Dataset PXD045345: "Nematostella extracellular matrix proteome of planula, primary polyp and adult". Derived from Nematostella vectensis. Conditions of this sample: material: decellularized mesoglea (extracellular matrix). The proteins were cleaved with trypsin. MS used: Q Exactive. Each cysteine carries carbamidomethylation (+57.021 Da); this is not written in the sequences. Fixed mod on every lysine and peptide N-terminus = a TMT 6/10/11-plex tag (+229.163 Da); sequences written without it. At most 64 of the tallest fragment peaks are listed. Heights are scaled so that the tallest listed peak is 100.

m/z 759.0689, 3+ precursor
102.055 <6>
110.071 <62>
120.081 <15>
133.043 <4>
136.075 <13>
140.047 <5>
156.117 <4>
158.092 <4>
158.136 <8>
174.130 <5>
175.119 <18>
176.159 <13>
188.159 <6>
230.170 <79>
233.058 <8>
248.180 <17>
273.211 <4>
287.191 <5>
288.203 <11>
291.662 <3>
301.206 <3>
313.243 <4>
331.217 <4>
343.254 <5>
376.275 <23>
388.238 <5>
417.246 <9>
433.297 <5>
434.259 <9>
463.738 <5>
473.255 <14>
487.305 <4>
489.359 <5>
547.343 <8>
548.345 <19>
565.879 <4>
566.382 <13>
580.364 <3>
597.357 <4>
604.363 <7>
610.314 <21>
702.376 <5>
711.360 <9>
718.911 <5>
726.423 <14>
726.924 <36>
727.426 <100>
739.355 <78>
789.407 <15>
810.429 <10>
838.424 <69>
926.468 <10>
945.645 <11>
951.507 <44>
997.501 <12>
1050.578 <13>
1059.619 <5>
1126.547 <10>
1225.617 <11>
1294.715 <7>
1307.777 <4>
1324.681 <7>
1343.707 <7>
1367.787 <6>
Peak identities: y1 +R at 175.119; y2 +L at 288.203; y3 +E at 417.246; y6 +AVD at 702.376; y7 +S at 789.407; y8 +H at 926.468; y8(2+) at 463.738; y9 +A at 997.501; y10 +E at 1126.547; y11 +V at 1225.617; y12 +V at 1324.681; b1 +G at 287.191; b3 +AD at 473.255; b4 +H at 610.314; b5 +E at 739.355; b6 +V at 838.424; b7 +L at 951.507; b8 +V at 1050.578; y1-17 at 158.092; a5 at 711.360; a6 at 810.429; imm(E) at 102.055; imm(H) at 110.071; cleaved tag at 230.170
Proposed peptides:
- GADHEVLVVEAHSAVDELR	secure
Modified residues: only the fixed ones; Elemental formula: C95[13C]4H160N27[15N]O33; Monoisotopic mass: 2274.1807 Da; Precursor error: +1.8 ppm; Matched intensity: 55%; Bond coverage: 15 of 18; Protein match: Uncharacterized protein (NEMVEDRAFT_v1g112390, A7SBN4); Position in protein: 260-278; Species: Nematostella vectensis; Measured neutral mass: 2274.185 Da